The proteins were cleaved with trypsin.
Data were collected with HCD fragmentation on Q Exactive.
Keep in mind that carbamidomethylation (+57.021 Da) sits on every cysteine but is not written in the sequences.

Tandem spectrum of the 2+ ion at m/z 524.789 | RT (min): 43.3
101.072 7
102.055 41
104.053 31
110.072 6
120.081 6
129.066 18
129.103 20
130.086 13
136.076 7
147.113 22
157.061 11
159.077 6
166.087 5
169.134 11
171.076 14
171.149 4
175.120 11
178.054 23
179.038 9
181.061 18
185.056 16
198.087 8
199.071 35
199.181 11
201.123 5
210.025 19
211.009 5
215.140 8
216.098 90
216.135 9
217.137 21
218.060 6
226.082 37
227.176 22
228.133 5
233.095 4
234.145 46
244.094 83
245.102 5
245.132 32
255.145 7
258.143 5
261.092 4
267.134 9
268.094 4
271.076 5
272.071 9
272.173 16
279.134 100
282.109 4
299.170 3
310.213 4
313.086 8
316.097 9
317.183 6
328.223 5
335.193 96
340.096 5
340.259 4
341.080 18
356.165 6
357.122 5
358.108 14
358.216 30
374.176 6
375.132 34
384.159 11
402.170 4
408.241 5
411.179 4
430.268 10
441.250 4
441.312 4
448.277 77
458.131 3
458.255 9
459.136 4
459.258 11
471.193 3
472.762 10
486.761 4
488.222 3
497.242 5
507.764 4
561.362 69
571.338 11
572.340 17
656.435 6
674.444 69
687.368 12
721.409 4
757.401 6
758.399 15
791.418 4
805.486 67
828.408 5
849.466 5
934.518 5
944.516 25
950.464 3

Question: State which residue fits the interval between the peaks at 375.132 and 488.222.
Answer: The match is leucine or isoleucine (L/I): gap 113.090, residue mass 113.084.

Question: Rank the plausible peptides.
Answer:
* NEMLIITSK - 0.99

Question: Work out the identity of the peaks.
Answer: 102.055 = immonium E; 104.053 = immonium M; 129.103 = y1-H2O; 130.086 = y1-NH3; 147.113 = y1; 199.181 = internal-LI-CO; 215.140 = internal-IT; 216.098 = a2; 216.135 = y2-H2O; 217.137 = internal-ML-CO; 226.082 = b2-H2O; 227.176 = internal-LI; 233.095 = internal-EM-CO; 234.145 = y2; 244.094 = b2; 245.132 = internal-ML; 261.092 = internal-EM; 310.213 = internal-IIT-H2O; 317.183 = y3-H2O; 328.223 = internal-IIT; 335.193 = y3; 340.259 = internal-LII; 356.165 = internal-EML-H2O; 357.122 = b3-H2O; 358.108 = b3-NH3; 358.216 = internal-MLI; 374.176 = internal-EML; 375.132 = b3; 430.268 = y4-H2O; 448.277 = y4; 459.258 = y8-NH3++; 471.193 = b4-NH3; 488.222 = b4; 561.362 = y5; 656.435 = y6-H2O; 674.444 = y6; 805.486 = y7